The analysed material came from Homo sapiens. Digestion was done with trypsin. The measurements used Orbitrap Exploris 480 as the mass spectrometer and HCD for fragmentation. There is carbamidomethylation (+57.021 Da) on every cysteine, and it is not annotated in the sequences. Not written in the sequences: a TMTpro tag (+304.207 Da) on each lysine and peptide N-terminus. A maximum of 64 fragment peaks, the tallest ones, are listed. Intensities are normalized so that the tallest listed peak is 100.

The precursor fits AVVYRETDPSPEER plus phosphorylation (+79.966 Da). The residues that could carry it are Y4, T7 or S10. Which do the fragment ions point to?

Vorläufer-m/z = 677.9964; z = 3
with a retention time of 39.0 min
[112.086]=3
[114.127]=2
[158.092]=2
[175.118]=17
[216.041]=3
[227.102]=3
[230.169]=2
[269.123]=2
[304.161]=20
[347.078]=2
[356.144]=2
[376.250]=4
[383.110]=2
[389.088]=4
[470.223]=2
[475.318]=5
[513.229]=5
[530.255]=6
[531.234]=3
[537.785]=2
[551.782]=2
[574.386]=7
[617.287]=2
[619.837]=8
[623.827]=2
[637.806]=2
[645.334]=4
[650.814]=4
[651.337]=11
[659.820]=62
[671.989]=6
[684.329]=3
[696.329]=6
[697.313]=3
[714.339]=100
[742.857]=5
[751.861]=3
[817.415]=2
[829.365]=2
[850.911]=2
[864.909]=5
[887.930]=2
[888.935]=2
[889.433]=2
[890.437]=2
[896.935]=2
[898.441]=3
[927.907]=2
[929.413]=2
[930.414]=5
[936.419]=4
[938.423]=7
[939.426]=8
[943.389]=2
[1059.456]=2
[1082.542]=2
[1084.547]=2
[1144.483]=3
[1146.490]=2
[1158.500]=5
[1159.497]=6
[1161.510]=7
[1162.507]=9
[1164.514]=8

The residue carrying it is Y4: AVVY(ph)RETDPSPEER. The ions b6++ at 551.782, y8+ at 930.414 and y9+ at 1059.456 fit Y4 and not T7. A fit to b8++ at 659.820, y6+ at 714.339 and y8+ at 930.414 is obtained with Y4 and not with S10.

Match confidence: 0.99
Labelled peaks:
  112.086 R-NH3 immonium
  158.092 y1-NH3+
  175.118 y1+
  216.041 Y(ph) immonium
  227.102 int. PE
  304.161 y2+
  356.144 int. PEE
  376.250 b1+
  475.318 b2+
  513.229 y4-NH3+
  530.255 y4+
  551.782 b6++
  574.386 b3+
  617.287 y5+
  645.334 precursor-H3PO4+++
  650.814 b8-H2O++
  659.820 b8++
  671.989 precursor-H2O+++
  696.329 y6-H2O+
  697.313 y6-NH3+
  714.339 y6+
  742.857 b10-H2O++
  751.861 b10++
  817.415 b4+
  829.365 y7+
  864.909 b12++
  930.414 y8+
  1059.456 y9+
  1084.547 b6-H2O+